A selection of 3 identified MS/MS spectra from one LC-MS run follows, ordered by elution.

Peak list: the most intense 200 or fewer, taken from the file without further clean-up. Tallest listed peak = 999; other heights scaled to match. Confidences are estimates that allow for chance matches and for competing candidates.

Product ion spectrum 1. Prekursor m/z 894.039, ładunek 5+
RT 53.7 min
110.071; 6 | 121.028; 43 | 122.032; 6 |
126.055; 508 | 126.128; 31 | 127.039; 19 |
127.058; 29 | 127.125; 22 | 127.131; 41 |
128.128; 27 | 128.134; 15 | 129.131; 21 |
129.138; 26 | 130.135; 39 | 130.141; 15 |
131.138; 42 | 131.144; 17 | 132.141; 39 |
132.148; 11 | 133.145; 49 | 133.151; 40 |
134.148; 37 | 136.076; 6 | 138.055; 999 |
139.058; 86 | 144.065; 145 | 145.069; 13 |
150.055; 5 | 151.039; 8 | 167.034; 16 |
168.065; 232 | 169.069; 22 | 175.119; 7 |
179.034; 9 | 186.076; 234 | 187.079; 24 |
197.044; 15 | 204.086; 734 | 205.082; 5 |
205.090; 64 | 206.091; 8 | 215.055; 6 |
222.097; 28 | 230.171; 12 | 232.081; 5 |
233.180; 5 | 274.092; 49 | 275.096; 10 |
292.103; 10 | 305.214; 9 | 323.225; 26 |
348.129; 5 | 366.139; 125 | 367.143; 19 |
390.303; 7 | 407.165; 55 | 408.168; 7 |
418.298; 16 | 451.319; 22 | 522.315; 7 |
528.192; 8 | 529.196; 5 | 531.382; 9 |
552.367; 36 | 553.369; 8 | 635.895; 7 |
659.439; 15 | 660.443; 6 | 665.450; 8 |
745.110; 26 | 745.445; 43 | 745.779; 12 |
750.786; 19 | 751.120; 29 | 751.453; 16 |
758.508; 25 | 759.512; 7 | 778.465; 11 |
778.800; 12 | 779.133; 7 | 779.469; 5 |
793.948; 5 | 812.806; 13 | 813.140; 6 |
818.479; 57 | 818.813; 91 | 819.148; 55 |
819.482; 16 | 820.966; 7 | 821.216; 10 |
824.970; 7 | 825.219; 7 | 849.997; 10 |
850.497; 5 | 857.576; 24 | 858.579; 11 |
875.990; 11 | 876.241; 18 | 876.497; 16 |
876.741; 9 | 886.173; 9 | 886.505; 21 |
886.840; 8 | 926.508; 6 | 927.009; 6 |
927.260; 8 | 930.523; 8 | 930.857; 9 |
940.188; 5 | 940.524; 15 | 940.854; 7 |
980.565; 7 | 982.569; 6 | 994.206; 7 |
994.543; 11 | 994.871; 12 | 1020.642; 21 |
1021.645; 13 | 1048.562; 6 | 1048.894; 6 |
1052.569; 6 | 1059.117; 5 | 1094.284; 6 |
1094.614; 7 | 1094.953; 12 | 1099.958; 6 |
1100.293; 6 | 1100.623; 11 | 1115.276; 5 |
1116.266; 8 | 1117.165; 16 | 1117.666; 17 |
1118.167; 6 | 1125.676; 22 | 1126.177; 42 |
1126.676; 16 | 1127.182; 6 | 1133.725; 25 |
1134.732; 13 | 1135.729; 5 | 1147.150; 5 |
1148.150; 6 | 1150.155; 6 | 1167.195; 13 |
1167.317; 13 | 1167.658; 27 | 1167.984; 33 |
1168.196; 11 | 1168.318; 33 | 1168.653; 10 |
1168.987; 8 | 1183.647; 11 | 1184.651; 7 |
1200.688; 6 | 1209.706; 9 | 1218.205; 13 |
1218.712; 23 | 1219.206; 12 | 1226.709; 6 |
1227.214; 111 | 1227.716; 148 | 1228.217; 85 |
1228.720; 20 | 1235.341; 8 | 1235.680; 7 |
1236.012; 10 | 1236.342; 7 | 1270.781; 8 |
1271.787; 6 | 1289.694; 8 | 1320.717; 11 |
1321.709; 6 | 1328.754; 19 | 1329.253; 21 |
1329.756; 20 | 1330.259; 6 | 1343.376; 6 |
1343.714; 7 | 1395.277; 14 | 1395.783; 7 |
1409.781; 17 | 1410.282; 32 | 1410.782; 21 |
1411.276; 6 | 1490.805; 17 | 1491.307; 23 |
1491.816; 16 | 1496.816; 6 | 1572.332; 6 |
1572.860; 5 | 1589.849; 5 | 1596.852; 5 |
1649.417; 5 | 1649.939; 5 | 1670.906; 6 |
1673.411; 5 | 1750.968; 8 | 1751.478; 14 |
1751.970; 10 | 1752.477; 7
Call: (+304.21)-LLQVVYLHSNNITK(+304.21) carrying about 2216 Da of N-glycan of unsettled composition (90%)
Annotated peaks: 451.319 y1 | 552.367 y2 | 418.298 b1 | 659.439 b3 | 758.508 b4 | 857.576 b5 | 1020.642 b6 | 1133.725 b7 | 138.055 oxonium HexNAc fragment | 144.065 oxonium HexNAc fragment | 168.065 oxonium HexNAc-2H2O | 186.076 oxonium HexNAc-H2O | 204.086 oxonium HexNAc | 366.139 oxonium HexHexNAc | 750.786 Y0+++ | 818.479 Y1+++ | 1125.676 Y0++ | 1227.214 Y1++ | 1328.754 Y2++ | 1409.781 Y3++ | 1490.805 Y4++ | 305.214 cleaved tag | 126.128 reporter ion | 127.125 reporter ion | 127.131 reporter ion | 128.128 reporter ion | 128.134 reporter ion | 129.131 reporter ion | 129.138 reporter ion | 130.135 reporter ion | 130.141 reporter ion | 131.138 reporter ion | 131.144 reporter ion | 132.141 reporter ion | 132.148 reporter ion | 133.145 reporter ion | 133.151 reporter ion | 134.148 reporter ion | 139.058 oxonium HexNAc fragment M+1 | 145.069 oxonium HexNAc fragment M+1 | 169.069 oxonium HexNAc-2H2O M+1 | 187.079 oxonium HexNAc-H2O M+1 | 205.090 oxonium HexNAc M+1 | 206.091 oxonium HexNAc M+2 | 367.143 oxonium HexHexNAc M+1 | 553.369 y2 M+1 | 660.443 b3 M+1 | 751.120 Y0+++ M+1 | 751.453 Y0+++ M+2 | 759.512 b4 M+1 | 818.813 Y1+++ M+1 | 819.148 Y1+++ M+2 | 819.482 Y1+++ M+3 | 858.579 b5 M+1 | 1021.645 b6 M+1 | 1126.177 Y0++ M+1 | 1126.676 Y0++ M+2 | 1127.182 Y0++ M+3 | 1134.732 b7 M+1 | 1135.729 b7 M+2 | 1227.716 Y1++ M+1 | 1228.217 Y1++ M+2 | 1228.720 Y1++ M+3 | 1329.253 Y2++ M+1 | 1329.756 Y2++ M+2 | 1330.259 Y2++ M+3 | 1410.282 Y3++ M+1 | 1410.782 Y3++ M+2 | 1411.276 Y3++ M+3 | 1491.307 Y4++ M+1 | 1491.816 Y4++ M+2

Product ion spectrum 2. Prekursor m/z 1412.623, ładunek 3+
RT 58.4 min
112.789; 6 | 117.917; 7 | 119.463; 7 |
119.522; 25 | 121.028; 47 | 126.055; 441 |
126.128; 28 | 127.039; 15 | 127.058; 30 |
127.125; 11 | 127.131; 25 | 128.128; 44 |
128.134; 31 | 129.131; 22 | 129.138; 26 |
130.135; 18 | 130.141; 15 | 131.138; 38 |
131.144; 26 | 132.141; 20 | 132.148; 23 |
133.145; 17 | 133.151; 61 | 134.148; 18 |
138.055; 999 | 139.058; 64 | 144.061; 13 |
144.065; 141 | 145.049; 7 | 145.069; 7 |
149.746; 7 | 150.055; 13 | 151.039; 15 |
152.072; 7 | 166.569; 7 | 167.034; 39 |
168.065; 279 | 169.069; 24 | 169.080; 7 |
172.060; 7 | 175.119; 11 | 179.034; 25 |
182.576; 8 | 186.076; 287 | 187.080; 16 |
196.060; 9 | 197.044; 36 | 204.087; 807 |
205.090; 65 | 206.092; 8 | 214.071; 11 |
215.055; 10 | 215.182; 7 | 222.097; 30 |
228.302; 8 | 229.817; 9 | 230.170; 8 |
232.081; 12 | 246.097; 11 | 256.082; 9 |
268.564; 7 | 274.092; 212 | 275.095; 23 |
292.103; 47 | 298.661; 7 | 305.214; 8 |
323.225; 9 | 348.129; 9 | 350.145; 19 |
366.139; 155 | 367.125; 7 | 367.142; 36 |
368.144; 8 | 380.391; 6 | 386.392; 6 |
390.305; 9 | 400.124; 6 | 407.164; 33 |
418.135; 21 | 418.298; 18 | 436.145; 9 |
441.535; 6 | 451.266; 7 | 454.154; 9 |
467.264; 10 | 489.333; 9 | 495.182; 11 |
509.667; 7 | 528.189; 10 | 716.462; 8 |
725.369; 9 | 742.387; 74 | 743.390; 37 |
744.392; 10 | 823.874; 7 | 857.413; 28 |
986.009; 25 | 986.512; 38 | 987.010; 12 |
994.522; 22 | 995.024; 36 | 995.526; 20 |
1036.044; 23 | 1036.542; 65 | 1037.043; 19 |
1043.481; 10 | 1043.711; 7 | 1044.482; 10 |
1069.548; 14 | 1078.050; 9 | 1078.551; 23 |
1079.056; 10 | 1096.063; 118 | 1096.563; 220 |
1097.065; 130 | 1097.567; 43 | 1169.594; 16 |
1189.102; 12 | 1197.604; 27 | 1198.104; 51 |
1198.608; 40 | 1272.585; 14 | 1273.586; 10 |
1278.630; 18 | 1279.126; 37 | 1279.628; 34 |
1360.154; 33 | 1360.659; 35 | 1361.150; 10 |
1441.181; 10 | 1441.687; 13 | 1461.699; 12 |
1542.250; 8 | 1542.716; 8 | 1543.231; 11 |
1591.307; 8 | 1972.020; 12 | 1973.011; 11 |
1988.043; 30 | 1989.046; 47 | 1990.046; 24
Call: (+304.21)-LAN(+2245.80)LTQGEDQYYLR isolated at M+2 (90%)
Modified residues: a TMTpro tag on the N-terminus and an N-glycan of composition HexNAc5Hex4NeuAc2 on N3 | Monoisotopic mass: 4232.8325 Da
Annotated peaks: 175.119 y1 | 742.387 y5 | 857.413 y6 | 1043.481 y8 | 1272.585 y10 | 418.298 b1 | 138.055 oxonium HexNAc fragment | 144.065 oxonium HexNAc fragment | 168.065 oxonium HexNAc-2H2O | 186.076 oxonium HexNAc-H2O | 204.087 oxonium HexNAc | 274.092 oxonium NeuAc-H2O | 292.103 oxonium NeuAc | 366.139 oxonium HexHexNAc | 528.189 oxonium Hex2HexNAc | 994.522 Y0++ | 1096.063 Y1++ | 1197.604 Y2++ | 1278.630 Y3++ | 1988.043 Y0 | 305.214 cleaved tag | 126.128 reporter ion | 127.125 reporter ion | 127.131 reporter ion | 128.128 reporter ion | 128.134 reporter ion | 129.131 reporter ion | 129.138 reporter ion | 130.135 reporter ion | 130.141 reporter ion | 131.138 reporter ion | 131.144 reporter ion | 132.141 reporter ion | 132.148 reporter ion | 133.145 reporter ion | 133.151 reporter ion | 134.148 reporter ion | 139.058 oxonium HexNAc fragment M+1 | 145.069 oxonium HexNAc fragment M+1 | 169.069 oxonium HexNAc-2H2O M+1 | 187.080 oxonium HexNAc-H2O M+1 | 205.090 oxonium HexNAc M+1 | 206.092 oxonium HexNAc M+2 | 275.095 oxonium NeuAc-H2O M+1 | 367.142 oxonium HexHexNAc M+1 | 368.144 oxonium HexHexNAc M+2 | 743.390 y5 M+1 | 744.392 y5 M+2 | 995.024 Y0++ M+1 | 995.526 Y0++ M+2 | 1044.482 y8 M+1 | 1096.563 Y1++ M+1 | 1097.065 Y1++ M+2 | 1097.567 Y1++ M+3 | 1198.104 Y2++ M+1 | 1198.608 Y2++ M+2 | 1273.586 y10 M+1 | 1279.126 Y3++ M+1 | 1279.628 Y3++ M+2 | 1989.046 Y0 M+1 | 1990.046 Y0 M+2

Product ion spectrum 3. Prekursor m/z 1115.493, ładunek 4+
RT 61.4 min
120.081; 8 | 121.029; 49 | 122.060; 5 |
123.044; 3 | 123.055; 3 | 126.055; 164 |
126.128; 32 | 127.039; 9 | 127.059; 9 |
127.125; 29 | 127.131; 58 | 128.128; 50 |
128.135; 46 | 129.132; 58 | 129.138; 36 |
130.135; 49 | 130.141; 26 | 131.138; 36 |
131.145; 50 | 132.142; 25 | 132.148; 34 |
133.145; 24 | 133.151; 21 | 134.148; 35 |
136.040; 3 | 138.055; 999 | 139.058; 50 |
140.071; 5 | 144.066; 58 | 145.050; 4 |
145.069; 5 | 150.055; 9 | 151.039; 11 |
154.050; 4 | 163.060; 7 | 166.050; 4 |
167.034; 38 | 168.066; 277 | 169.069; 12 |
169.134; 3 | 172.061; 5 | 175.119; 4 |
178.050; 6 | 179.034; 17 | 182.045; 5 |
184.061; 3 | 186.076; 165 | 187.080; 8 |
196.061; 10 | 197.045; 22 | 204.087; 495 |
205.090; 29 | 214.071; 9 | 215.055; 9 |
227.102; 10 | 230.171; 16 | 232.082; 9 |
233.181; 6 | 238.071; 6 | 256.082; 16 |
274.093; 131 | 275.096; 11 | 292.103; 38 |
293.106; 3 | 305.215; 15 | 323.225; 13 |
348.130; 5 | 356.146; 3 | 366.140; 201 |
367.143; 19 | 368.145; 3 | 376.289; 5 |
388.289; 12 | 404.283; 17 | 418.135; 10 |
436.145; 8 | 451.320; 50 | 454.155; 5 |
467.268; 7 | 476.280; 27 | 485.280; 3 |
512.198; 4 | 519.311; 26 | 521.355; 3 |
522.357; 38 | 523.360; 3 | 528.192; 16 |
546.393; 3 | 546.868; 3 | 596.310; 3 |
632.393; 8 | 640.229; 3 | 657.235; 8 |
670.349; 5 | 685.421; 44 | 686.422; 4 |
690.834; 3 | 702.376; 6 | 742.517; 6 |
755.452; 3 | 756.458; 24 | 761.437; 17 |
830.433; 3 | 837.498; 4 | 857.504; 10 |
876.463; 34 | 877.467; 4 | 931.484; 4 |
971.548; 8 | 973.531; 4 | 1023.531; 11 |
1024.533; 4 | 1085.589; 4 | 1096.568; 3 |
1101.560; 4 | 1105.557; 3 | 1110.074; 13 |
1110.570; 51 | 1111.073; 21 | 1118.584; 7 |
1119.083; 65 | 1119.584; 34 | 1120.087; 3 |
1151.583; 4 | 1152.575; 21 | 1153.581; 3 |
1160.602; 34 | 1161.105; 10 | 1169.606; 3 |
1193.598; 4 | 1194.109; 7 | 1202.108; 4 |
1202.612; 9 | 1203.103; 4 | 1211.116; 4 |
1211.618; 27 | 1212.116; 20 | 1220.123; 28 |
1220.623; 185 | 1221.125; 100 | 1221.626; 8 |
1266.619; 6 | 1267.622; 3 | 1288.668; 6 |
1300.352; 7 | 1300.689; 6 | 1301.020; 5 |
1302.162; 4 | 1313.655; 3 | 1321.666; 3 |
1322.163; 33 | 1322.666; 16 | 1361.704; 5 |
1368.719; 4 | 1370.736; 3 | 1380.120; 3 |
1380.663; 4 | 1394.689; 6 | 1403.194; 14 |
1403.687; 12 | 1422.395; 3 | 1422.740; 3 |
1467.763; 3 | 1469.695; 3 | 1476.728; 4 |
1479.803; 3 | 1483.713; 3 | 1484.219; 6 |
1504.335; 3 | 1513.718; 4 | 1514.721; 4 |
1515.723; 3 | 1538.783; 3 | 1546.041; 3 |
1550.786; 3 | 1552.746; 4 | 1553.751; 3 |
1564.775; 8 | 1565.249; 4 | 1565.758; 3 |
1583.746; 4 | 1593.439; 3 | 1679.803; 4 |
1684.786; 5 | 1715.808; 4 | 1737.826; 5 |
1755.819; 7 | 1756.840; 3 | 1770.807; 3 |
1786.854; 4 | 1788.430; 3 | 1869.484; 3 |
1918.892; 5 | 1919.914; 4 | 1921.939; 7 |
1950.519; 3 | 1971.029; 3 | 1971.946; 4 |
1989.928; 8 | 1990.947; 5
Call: (+304.21)-VDLEDFENNTAYAK(+304.21) with an N-glycan of about 2222 Da, composition not settled (90%)
Annotated peaks: 451.320 y1 | 522.357 y2 | 685.421 y3 | 756.458 y4 | 404.283 b1 | 519.311 b2 | 761.437 b4 | 876.463 b5 | 1023.531 b6 | 1152.575 b7 | 138.055 oxonium HexNAc fragment | 144.066 oxonium HexNAc fragment | 168.066 oxonium HexNAc-2H2O | 186.076 oxonium HexNAc-H2O | 204.087 oxonium HexNAc | 274.093 oxonium NeuAc-H2O | 292.103 oxonium NeuAc | 366.140 oxonium HexHexNAc | 528.192 oxonium Hex2HexNAc | 1119.083 Y0++ | 1220.623 Y1++ | 1322.163 Y2++ | 1403.194 Y3++ | 305.215 cleaved tag | 126.128 reporter ion | 127.125 reporter ion | 127.131 reporter ion | 128.128 reporter ion | 128.135 reporter ion | 129.132 reporter ion | 129.138 reporter ion | 130.135 reporter ion | 130.141 reporter ion | 131.138 reporter ion | 131.145 reporter ion | 132.142 reporter ion | 132.148 reporter ion | 133.145 reporter ion | 133.151 reporter ion | 134.148 reporter ion | 139.058 oxonium HexNAc fragment M+1 | 145.069 oxonium HexNAc fragment M+1 | 169.069 oxonium HexNAc-2H2O M+1 | 187.080 oxonium HexNAc-H2O M+1 | 205.090 oxonium HexNAc M+1 | 275.096 oxonium NeuAc-H2O M+1 | 293.106 oxonium NeuAc M+1 | 367.143 oxonium HexHexNAc M+1 | 368.145 oxonium HexHexNAc M+2 | 523.360 y2 M+1 | 686.422 y3 M+1 | 877.467 b5 M+1 | 1024.533 b6 M+1 | 1119.584 Y0++ M+1 | 1120.087 Y0++ M+2 | 1153.581 b7 M+1 | 1221.125 Y1++ M+1 | 1221.626 Y1++ M+2 | 1322.666 Y2++ M+1 | 1403.687 Y3++ M+1

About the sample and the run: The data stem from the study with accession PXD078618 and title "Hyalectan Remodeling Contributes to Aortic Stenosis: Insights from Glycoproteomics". The sample comes from Homo sapiens. Protease used: trypsin. Fragmentation by HCD; spectra measured on Orbitrap Ascend.